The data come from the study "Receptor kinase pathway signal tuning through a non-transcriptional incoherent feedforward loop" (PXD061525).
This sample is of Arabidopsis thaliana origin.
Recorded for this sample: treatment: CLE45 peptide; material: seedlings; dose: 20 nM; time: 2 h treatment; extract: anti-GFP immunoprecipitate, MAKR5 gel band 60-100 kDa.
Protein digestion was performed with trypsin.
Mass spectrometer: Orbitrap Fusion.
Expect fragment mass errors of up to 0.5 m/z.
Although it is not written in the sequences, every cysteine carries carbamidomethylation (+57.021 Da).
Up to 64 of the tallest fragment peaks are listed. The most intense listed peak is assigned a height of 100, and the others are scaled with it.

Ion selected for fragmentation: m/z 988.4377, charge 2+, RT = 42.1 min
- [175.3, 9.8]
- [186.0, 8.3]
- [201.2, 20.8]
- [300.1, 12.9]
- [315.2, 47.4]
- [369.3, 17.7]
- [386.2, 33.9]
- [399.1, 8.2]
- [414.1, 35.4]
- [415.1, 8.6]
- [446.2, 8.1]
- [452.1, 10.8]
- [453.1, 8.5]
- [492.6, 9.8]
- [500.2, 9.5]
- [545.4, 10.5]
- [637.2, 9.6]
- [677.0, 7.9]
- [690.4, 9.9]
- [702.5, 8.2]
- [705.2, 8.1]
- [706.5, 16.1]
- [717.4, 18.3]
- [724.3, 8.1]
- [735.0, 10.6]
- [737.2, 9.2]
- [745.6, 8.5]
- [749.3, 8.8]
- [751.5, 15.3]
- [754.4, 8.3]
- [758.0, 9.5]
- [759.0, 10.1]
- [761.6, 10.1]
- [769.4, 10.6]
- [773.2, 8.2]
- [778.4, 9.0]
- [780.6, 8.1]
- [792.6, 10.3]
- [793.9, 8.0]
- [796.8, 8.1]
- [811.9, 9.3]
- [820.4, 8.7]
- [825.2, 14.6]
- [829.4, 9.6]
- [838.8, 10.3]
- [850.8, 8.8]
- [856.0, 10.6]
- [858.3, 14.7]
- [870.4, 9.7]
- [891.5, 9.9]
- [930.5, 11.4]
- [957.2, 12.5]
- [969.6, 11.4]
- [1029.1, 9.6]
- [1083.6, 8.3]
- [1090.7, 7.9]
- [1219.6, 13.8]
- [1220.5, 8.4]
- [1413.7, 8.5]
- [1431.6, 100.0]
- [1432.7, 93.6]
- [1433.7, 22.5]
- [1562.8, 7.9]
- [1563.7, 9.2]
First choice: AENVMPDSYTYNVWMR (secure)
Modifications: none; Theoretical neutral mass: 1974.8604 Da; Precursor mass error: +0.2 ppm; Intensity explained: 47%; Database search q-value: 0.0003; Precursor neutral mass: 1974.861 Da
Matched peaks: 1431.6 [y11], 1432.7 [y11 isotope], 315.2 [b3], 414.1 [b4], 386.2 [a4], 201.2 [b2], 1219.6 [y9], 969.6 [y7], 545.4 [b5], 175.3 [y1], 1563.7 [y12 isotope], 415.1 [b4 isotope], 1413.7 [y11-H2O], 1220.5 [y9 isotope], 705.2 [y5], 1562.8 [y12], 1090.7 [b10-H2O]